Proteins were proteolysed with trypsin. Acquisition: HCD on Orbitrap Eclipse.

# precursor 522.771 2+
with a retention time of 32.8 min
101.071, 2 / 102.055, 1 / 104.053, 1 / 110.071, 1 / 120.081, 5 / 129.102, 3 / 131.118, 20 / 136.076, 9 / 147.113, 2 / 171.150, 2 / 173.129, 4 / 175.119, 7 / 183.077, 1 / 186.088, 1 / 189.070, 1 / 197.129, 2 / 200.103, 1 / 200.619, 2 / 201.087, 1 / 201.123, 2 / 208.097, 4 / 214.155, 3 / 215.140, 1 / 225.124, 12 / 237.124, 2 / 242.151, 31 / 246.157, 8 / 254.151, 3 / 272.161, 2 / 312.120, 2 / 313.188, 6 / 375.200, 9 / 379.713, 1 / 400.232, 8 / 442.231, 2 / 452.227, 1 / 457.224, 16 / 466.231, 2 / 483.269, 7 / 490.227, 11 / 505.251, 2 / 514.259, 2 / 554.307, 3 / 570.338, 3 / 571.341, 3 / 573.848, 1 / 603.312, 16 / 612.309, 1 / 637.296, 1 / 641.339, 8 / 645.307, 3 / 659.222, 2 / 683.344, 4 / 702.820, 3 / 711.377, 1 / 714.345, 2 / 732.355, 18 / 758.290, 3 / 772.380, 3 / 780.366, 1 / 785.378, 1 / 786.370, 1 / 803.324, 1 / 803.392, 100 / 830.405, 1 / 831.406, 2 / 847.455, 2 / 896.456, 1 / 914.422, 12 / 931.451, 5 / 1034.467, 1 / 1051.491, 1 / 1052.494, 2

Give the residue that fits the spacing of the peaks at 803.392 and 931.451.
The match is glutamine (Q): gap 128.059, residue mass 128.059.

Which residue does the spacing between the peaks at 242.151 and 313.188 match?
Peak-to-peak difference 71.037; matches alanine (A), residue mass 71.037.

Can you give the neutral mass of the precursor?
It comes to 1043.527 Da, via (m/z − 1.00728) × 2.

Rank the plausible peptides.
LQAELDEAR 99%

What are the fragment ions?
* 101.071 = immonium Q
* 102.055 = immonium E
* 175.119 = y1
* 183.077 = internal AE-H2O
* 200.103 = internal QA
* 201.087 = internal AE
* 214.155 = a2
* 225.124 = b2-NH3
* 242.151 = b2
* 246.157 = y2
* 313.188 = b3
* 375.200 = y3
* 442.231 = b4
* 457.224 = y8-H2O 2+
* 466.231 = y8 2+
* 490.227 = y4
* 514.259 = p-NH3 2+
* 603.312 = y5
* 714.345 = y6-H2O
* 732.355 = y6
* 785.378 = y7-H2O
* 786.370 = y7-NH3
* 803.392 = y7
* 914.422 = y8-NH3
* 931.451 = y8

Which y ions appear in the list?
y1, y2, y3, y4, y5, y6, y7 and y8.

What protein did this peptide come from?
Lamin-B2 (Lmnb2, A0A9J7G319), residues 159 to 167 (shared; other genes: 2).